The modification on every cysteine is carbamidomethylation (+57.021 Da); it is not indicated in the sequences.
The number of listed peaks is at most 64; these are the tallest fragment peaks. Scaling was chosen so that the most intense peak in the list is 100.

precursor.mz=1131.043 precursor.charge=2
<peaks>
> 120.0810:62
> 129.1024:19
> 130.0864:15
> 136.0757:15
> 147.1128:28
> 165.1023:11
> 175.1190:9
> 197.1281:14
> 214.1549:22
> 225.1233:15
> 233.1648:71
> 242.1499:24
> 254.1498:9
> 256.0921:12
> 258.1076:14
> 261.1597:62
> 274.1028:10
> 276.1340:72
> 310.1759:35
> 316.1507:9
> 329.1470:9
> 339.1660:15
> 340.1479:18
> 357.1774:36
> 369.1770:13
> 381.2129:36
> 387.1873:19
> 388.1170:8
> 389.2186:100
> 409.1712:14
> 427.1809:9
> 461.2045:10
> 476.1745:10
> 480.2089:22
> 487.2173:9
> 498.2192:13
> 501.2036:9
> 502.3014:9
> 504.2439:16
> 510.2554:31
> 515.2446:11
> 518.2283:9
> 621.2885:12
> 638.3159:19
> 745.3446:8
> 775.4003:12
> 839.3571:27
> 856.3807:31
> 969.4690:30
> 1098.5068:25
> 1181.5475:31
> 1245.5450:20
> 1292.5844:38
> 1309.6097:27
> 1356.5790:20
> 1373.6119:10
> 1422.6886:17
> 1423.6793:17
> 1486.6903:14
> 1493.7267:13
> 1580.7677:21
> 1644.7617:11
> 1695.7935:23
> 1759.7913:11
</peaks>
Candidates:
  LFQLDSAIQM(+15.99)ELW(+31.99)QEAYK (high)
PTMs: oxidation on M10 and dioxidation on W13; Elemental formula: C102H153N23O33S; Theoretical neutral mass: 2260.0722 Da; Matched intensity: 81%; Bonds covered: 15 of 17; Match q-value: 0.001; Measured neutral mass: 2260.071 Da
Peaks accounted for: 389.2186 -> b3, 276.1340 -> int FQ, 233.1648 -> a2, 120.0810 -> Imm-F, 261.1597 -> b2, 357.1774 -> int QLD, 381.2129 -> y3, 310.1759 -> y2, 1181.5475 -> y9-CH4SO, 510.2554 -> y4, 856.3807 -> y6, 969.4690 -> y7, 147.1128 -> y1, 1309.6097 -> y10-CH4SO, 839.3571 -> y6-NH3, 1098.5068 -> y8, 242.1499 -> int QL, 1695.7935 -> y14-CH4SO, 214.1549 -> int QL-CO, 1580.7677 -> y13-CH4SO, 1356.5790 -> y10-NH3, 1245.5450 -> y9, 638.3159 -> y5, 129.1024 -> y1-H2O, 387.1873 -> int LDSA, 1422.6886 -> y11-CH4SO, 504.2439 -> int FQLD, 136.0757 -> Imm-Y, 130.0864 -> y1-NH3, 258.1076 -> int QE, 1486.6903 -> y11, 1493.7267 -> y12-CH4SO, 621.2885 -> y5-NH3, 256.0921 -> int DSA-H2O, 775.4003 -> b7, 1759.7913 -> y14, 1644.7617 -> y13, 461.2045 -> int ELW(+31.99), 1373.6119 -> y10, 274.1028 -> int DSA, 476.1745 -> int W(+31.99)QE, 518.2283 -> int IQM(+15.99)E, 329.1470 -> int QEA, 502.3014 -> b4, 316.1507 -> int LDS

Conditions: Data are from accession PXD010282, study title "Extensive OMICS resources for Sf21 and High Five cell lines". Organisms in this study: Spodoptera frugiperda and Trichoplusia ni. Sample conditions: strain: Sf21; material: cells; extract: tryptic peptides, high pH reversed-phase prefractionated; method: MaxQuant Andromeda peak list, HCD FTMS. The proteins were cleaved with trypsin. Note that fragments of known charge are reported as if singly charged.